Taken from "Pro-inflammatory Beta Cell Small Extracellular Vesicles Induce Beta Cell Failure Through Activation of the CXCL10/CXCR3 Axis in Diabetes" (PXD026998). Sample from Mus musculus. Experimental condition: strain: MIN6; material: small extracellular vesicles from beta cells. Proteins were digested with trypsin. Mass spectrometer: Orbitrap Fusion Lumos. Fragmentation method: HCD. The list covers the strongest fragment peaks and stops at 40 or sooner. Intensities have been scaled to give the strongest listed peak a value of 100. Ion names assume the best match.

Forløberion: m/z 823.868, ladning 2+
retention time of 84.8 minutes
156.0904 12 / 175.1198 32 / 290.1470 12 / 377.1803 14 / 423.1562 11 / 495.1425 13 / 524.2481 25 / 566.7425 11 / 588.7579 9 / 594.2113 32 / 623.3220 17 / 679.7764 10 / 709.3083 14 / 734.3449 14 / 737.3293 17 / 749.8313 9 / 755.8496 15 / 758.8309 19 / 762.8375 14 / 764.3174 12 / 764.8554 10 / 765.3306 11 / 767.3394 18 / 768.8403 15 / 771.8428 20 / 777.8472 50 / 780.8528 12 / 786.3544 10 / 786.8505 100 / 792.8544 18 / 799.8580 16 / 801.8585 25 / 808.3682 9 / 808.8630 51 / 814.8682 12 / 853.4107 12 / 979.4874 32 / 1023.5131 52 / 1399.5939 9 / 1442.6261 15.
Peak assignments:
y1 +R: 175.1198
y2 +D: 290.1470
y3 +S: 377.1803
y4 +F: 524.2481
y5 +V: 623.3220
y7 +TE: 853.4107
y9 +GI: 1023.5131
y6-H2O: 734.3449
y13-H2O: 1442.6261
y14-NH3++: 771.8428
precursor-H2O++: 814.8682
Peptide call: SVLGDVGITEVFSDR and an iron(III) ion in place of three protons (+52.911 Da), position not fixed by the fragments, probability 90%
Organism: Bos taurus | Measured neutral mass: 1645.721 Da